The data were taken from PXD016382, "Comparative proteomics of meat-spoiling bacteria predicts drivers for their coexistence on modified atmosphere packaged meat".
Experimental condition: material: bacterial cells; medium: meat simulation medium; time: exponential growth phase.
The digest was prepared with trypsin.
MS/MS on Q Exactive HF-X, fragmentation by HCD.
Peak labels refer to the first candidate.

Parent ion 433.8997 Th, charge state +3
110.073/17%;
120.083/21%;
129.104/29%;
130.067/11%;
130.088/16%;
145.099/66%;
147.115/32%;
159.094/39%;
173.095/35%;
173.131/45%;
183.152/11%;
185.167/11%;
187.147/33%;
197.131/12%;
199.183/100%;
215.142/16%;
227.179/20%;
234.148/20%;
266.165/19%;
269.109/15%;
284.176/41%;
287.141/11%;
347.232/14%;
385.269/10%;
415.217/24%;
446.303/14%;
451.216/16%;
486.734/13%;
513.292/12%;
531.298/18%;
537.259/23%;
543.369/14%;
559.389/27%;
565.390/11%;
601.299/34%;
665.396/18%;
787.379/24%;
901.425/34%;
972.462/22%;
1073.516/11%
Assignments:
immonium H 110.073
y1-H2O 129.104
y1-NH3 130.088
int. TA-CO 145.099
y1 147.115
immonium W 159.094
int. TA 173.095
int. IT-CO 187.147
int. IT-H2O 197.131
a2 199.183
int. IT 215.142
b2 227.179
y2-H2O 266.165
int. MH 269.109
y2 284.176
int. TAN 287.141
y3 415.217
y6++ 451.216
y7++ 486.734
y8++ 537.259
y4 601.299
y5 787.379
y6 901.425
y7 972.462
y8 1073.516
Interpretation: IITANWWMHK
Estimated confidence: 99%
Modifications: none; Formula: C62H90N16O13S; Calculated monoisotopic mass: 1298.6594 Da; Matched intensity: 73%; Bonds covered: 8 of 9; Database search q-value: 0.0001; From protein: YceG family protein (RAK27_13150, A0AAW9JY96); Position in protein: 382-391